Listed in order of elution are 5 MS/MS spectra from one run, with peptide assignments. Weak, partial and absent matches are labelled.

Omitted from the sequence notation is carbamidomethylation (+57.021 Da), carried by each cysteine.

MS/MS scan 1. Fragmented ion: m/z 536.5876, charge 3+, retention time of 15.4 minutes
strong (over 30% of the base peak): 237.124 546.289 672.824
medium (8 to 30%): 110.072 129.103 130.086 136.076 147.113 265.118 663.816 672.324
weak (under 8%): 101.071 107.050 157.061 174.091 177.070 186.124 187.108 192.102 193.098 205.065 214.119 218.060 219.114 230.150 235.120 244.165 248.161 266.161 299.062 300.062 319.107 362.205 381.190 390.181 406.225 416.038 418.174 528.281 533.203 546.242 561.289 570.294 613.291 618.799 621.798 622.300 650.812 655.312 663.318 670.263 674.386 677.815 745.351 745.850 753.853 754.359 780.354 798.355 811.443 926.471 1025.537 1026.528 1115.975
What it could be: none found

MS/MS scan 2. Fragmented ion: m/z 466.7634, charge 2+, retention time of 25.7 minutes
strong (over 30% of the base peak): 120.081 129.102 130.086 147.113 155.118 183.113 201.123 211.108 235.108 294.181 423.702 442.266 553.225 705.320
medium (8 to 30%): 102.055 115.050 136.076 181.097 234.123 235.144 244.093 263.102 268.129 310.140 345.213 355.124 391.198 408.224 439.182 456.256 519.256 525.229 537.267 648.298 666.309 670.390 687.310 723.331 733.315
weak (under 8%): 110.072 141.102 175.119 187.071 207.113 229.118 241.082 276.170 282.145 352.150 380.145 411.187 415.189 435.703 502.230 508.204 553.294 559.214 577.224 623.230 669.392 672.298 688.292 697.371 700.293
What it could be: no peptide assigned

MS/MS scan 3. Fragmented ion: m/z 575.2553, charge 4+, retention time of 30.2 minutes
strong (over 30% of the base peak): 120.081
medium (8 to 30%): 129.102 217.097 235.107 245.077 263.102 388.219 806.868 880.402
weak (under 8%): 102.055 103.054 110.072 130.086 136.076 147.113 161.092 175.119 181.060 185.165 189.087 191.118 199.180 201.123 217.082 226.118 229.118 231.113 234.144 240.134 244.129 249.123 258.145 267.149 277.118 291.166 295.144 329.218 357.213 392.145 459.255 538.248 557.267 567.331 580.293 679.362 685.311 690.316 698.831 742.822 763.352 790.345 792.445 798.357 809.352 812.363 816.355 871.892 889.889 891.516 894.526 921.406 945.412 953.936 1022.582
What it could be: none found

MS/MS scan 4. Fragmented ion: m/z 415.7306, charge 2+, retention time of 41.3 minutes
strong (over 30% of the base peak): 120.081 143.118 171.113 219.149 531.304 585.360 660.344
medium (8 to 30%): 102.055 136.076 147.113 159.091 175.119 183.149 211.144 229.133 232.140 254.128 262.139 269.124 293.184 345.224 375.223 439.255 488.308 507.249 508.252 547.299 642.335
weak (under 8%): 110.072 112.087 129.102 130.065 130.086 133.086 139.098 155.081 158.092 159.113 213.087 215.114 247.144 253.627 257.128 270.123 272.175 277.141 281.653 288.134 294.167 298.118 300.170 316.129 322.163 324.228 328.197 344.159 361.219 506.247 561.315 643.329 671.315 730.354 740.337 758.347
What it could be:
* GLEWLGR 0.90
Bond coverage: 5 of 6
Matched peaks:
102.055 imm(E)
112.087 imm(R-NH3)
143.118 a2
158.092 y1-NH3
159.091 imm(W)
171.113 b2
175.119 y1
215.114 y2-NH3
232.140 y2
272.175 int WL-CO
288.134 int EW-CO
298.118 int EW-H2O
300.170 int WL
316.129 int EW
322.163 y5-NH3 2+
328.197 y3-NH3
345.224 y3
531.304 y4
642.335 y5-H2O
660.344 y5

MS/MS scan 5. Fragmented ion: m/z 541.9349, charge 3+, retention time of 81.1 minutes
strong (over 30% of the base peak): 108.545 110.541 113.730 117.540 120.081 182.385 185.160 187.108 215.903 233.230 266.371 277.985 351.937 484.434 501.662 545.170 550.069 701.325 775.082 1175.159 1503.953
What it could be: no peptide assigned

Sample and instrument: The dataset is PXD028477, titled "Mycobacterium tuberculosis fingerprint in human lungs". The study's record names Homo sapiens and Mycobacterium tuberculosis H37Rv. Proteolytic enzyme: trypsin. What were the spectra measured on? Q Exactive HF-X.